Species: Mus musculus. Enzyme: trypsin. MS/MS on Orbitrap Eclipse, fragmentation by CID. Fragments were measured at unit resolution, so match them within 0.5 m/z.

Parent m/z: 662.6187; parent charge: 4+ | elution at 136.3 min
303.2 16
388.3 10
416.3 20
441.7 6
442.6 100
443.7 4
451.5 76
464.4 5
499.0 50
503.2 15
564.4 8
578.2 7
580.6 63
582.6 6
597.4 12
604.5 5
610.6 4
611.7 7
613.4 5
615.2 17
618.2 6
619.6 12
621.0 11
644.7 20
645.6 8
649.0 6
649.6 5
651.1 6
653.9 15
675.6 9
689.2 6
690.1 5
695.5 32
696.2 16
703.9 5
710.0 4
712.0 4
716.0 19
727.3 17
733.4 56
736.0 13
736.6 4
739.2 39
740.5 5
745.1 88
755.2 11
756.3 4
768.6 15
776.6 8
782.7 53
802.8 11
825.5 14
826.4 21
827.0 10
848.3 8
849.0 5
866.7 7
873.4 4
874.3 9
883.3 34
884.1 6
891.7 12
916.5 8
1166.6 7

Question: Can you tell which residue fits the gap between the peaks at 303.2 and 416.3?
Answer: Difference 113.1, in line with leucine or isoleucine (L/I) (residue mass 113.1).

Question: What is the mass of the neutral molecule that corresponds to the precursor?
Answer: 2646.446 Da, the result of (m/z minus 1.00728) times 4.

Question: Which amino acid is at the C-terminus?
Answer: Lysine, K.

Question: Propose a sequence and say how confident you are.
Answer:
#1 [+42.0106]-MELSDANLQTLTEYLK[+304.2071]K[+304.2071] 99%

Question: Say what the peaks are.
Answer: 442.6 y2++ | 745.1 b13++ or y14+++ | 451.5 y1 | 580.6 y4++ | 782.7 y15+++ | 499.0 y3++ | 883.3 b15++ | 695.5 y6++ | 826.4 b14++ | 416.3 b3 | 716.0 y13+++ | 303.2 b2 | 653.9 y11+++ | 503.2 b4 | 825.5 y16+++ | 736.0 b13-H2O++ | 621.0 b11-H2O++ | 802.8 y8++ | 388.3 a3 | 564.4 b10-H2O++ | 916.5 b8 | 689.2 b6 | 618.2 b5

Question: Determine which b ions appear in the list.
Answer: b2, b3, b4, b5, b6, b8, b14 and b15.

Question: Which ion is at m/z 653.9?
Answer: Identity of m/z 653.9: y11+++ - the last 11 residues (NLQTLTEYLKK), charge 3+.

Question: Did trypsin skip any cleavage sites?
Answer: 1 altogether: after K16.